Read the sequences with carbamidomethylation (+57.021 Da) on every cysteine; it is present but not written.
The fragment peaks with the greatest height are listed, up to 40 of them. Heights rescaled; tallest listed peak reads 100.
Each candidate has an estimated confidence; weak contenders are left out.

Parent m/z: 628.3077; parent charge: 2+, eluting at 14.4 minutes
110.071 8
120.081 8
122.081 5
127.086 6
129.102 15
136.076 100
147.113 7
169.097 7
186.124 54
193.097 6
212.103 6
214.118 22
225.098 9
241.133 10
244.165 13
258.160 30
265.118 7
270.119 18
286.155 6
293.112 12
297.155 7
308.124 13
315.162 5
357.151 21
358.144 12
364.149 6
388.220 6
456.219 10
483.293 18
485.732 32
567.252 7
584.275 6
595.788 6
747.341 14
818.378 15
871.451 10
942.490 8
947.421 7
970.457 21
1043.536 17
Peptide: WVPNEQNPSGK
P(correct): 90%
Mods: none
Formula: C55H82N16O18
Theoretical neutral mass: 1254.5993 Da
Mass error: +1.2 ppm
Explained intensity: 29%
Labelled peaks: 186.124 y2-H2O, 485.732 y9++, 258.160 a2, 970.457 y9, 129.102 y1-H2O, 147.113 y1, 388.220 y4, 286.155 b2

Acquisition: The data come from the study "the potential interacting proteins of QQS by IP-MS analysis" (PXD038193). The sample is from Arabidopsis thaliana. Conditions of this sample: material: anthers; time: flower stage 12-15; genotype: QQS overexpression (35S:QQS-Flag); extract: anti-FLAG immunoprecipitation. Digestion: trypsin. Acquisition: HCD on LTQ.